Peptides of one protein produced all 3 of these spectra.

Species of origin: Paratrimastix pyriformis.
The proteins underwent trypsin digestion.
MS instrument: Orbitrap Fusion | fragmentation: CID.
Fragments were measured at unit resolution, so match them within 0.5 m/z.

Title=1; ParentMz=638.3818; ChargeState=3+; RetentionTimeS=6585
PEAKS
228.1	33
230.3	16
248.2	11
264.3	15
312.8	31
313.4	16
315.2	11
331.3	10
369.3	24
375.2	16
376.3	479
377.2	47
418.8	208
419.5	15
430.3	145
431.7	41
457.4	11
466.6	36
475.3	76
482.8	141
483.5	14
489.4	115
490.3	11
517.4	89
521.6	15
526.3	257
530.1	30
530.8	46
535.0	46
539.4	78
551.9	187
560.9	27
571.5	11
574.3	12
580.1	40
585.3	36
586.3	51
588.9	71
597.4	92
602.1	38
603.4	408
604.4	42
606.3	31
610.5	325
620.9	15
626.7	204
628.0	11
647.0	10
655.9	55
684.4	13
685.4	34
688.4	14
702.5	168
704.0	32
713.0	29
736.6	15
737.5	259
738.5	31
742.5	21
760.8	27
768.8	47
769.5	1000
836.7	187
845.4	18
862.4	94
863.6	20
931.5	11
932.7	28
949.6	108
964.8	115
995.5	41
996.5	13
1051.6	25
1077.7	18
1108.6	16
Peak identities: 376.3 [y(1)] | 377.2 [y(1) isotope] | 418.8 [b(6)++] | 430.3 [b(2)] | 475.3 [y(6)++] | 482.8 [b(7)++] | 489.4 [y(2)] | 490.3 [y(2) isotope] | 517.4 [b(8)-H2O++] | 526.3 [b(8)++] | 539.4 [y(7)++] | 585.3 [y(3)-H2O] | 588.9 [y(8)++] | 597.4 [b(9)-H2O++] | 603.4 [y(3)] | 604.4 [y(3) isotope] | 655.9 [b(10)++] | 702.5 [y(4)] | 704.0 [b(11)-H2O++] | 713.0 [b(11)++] | 737.5 [b(5)] | 738.5 [b(5) isotope] | 742.5 [y(11)++] | 769.5 [b(12)++] | 836.7 [b(6)] | 862.4 [y(5)] | 863.6 [y(5) isotope] | 949.6 [y(6)] | 1051.6 [b(8)]
Suggested sequence: [+229.1629]-TVPPIVQSC[+57.0215]VNLK[+229.1629] (almost certain)

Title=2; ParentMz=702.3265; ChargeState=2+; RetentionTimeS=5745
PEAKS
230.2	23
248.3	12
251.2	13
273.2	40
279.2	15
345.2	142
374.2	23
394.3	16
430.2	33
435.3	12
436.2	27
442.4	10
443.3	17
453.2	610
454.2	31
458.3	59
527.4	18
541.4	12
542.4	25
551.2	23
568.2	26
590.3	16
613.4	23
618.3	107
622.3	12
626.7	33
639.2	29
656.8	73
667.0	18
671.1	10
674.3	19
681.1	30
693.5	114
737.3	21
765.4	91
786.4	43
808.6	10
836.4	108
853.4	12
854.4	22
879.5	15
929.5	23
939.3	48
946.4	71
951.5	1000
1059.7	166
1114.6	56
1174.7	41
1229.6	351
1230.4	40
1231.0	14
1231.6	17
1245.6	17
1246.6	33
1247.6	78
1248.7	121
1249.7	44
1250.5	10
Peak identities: 273.2 [y(2)-NH3] | 345.2 [b(1)] | 430.2 [a(2)] | 436.2 [y(3)-NH3] | 453.2 [y(3)] | 454.2 [y(3) isotope] | 458.3 [b(2)] | 551.2 [y(4)-NH3] | 568.2 [y(4)] | 618.3 [b(3)] | 639.2 [y(5)] | 693.5 [precursor-H2O++] | 765.4 [b(4)] | 786.4 [y(6)] | 836.4 [b(5)] | 929.5 [y(7)-NH3] | 946.4 [y(7)] | 951.5 [b(6)] | 1059.7 [y(8)] | 1114.6 [b(7)] | 1229.6 [b(8)]
Suggested sequence: [+229.1629]-DLC[+57.0215]FADYDR (almost certain)

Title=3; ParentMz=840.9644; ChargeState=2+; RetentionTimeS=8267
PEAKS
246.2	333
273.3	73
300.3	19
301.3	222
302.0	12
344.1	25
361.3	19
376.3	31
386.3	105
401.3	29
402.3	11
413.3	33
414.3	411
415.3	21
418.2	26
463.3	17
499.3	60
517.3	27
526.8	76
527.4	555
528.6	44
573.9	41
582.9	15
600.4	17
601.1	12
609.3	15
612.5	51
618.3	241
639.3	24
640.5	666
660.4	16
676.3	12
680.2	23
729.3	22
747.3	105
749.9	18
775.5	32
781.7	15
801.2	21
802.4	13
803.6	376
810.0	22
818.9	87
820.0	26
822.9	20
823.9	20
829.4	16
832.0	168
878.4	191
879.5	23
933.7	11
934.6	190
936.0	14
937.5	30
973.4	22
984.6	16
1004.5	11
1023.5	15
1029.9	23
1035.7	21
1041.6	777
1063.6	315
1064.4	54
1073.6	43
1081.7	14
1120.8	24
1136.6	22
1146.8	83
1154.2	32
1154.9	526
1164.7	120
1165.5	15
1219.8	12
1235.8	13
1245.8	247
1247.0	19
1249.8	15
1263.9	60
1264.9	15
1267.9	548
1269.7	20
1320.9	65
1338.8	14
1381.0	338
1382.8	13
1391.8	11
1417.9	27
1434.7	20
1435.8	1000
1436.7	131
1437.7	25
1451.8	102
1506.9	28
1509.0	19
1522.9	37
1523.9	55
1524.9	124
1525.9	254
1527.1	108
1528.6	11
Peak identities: 246.2 [y(2)] | 273.3 [a(1)] | 301.3 [b(1)] | 344.1 [y(3)-NH3] | 361.3 [y(3)] | 386.3 [a(2)] | 401.3 [y(4)-NH3] | 414.3 [b(2)] | 415.3 [b(2) isotope] | 418.2 [y(4)] | 517.3 [y(5)] | 527.4 [b(3)] | 528.6 [b(3) isotope] | 612.5 [a(4)] | 618.3 [y(6)] | 640.5 [b(4)] | 729.3 [y(7)-H2O] | 747.3 [y(7)] | 775.5 [a(5)] | 803.6 [b(5)] | 832.0 [precursor-H2O++] | 878.4 [y(8)] | 879.5 [y(8) isotope] | 934.6 [b(6)] | 1035.7 [a(7)] | 1041.6 [y(9)] | 1063.6 [b(7)] | 1064.4 [b(7) isotope] | 1136.6 [y(10)-H2O] | 1146.8 [b(8)-H2O] | 1164.7 [b(8)] | 1165.5 [b(8) isotope] | 1245.8 [b(9)-H2O] | 1247.0 [b(9)-H2O isotope] | 1263.9 [b(9)] | 1264.9 [b(9) isotope] | 1267.9 [y(11)] | 1320.9 [b(10)] | 1381.0 [y(12)] | 1417.9 [b(11)-H2O] | 1435.8 [b(11)] | 1436.7 [b(11) isotope] | 1506.9 [b(12)]
Suggested sequence: [+229.1629]-AILIYMETVGDAR (almost certain)

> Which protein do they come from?
Acetyl-CoA synthetase (PAPYR_6378, A0ABQ8UIG0).

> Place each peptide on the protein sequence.
TVPPIVQSCVNLK (80-92), AILIYMETVGDAR (212-224), DLCFADYDR (783-791).

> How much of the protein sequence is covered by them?
Together they cover 35 out of 901 residues (4%).